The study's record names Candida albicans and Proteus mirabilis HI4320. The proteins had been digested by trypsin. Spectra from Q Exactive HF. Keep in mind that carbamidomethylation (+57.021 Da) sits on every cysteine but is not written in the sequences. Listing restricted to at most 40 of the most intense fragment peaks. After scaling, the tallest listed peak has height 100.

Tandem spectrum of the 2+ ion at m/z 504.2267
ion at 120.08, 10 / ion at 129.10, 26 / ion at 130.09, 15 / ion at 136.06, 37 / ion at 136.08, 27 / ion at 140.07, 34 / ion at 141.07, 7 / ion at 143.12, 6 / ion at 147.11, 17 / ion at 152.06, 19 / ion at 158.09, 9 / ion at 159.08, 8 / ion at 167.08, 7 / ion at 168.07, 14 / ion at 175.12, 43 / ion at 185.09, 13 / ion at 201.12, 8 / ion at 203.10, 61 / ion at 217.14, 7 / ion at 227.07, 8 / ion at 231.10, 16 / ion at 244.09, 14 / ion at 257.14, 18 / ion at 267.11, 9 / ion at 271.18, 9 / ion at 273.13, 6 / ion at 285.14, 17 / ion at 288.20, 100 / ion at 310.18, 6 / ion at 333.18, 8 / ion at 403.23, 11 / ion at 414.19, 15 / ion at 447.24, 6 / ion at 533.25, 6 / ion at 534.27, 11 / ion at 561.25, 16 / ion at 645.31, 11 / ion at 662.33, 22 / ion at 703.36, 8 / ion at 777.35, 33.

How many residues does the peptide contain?
Number of residues: 8.

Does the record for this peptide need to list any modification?
No, none to report.

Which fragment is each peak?
158.09 = y1-NH3 | 175.12 = y1 | 203.10 = a2 | 231.10 = b2 | 244.09 = internal DQ | 271.18 = y2-NH3 | 288.20 = y2 | 403.23 = y3 | 534.27 = y4 | 645.31 = y5-NH3 | 662.33 = y5 | 777.35 = y6

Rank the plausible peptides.
TEDQMDLR, 0.99